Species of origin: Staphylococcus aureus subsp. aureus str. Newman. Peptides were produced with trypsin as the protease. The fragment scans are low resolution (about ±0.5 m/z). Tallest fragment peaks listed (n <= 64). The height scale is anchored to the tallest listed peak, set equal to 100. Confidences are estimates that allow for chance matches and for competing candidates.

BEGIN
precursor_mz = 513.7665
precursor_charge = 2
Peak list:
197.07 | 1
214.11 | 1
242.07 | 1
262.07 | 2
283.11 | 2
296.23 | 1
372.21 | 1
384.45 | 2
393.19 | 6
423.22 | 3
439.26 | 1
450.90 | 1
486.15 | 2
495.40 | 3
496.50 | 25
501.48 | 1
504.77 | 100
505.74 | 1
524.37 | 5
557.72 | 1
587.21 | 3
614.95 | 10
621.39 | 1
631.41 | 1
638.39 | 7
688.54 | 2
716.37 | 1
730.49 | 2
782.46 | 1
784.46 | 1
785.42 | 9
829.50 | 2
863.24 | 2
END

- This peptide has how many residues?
  8 residues long.

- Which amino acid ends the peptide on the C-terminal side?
  Lysine [K].

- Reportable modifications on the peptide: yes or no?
  None.

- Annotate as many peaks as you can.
  504.77: prec-H2O++
785.42: y6
638.39: y5
393.19: y6++
524.37: y4
587.21: b5-NH3
423.22: y3
384.45: y6-H2O++

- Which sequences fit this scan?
  QIFNTFEK
Estimated probability: 98%
Alternative assignments: n/a